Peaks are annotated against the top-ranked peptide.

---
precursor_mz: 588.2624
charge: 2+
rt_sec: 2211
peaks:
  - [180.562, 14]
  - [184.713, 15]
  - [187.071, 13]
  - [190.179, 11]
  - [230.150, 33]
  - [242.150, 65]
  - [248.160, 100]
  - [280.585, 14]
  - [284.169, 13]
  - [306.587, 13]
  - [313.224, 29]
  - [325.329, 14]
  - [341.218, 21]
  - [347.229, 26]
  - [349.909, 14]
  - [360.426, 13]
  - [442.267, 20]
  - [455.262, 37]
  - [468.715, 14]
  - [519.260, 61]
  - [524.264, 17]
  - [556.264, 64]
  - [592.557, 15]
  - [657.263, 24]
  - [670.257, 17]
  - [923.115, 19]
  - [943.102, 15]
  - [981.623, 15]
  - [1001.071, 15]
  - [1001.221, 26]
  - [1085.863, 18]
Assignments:
y5 519.260
b2 187.071
b6 657.263
y2-CH4SO 230.150
y5-CH4SO 455.262
precursor-CH4SO++ 556.264
ID: DASM[+15.9949]HVPAGM[+15.9949]K
ID confidence: uncertain
Neutral mass: 1174.510 Da

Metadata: Sampled organism(s): Chlorobaculum tepidum TLS. Recorded for this sample: material: whole cell lysate; time: 40 hours post incubation. For digestion, trypsin was used. Fragmentation | HCD.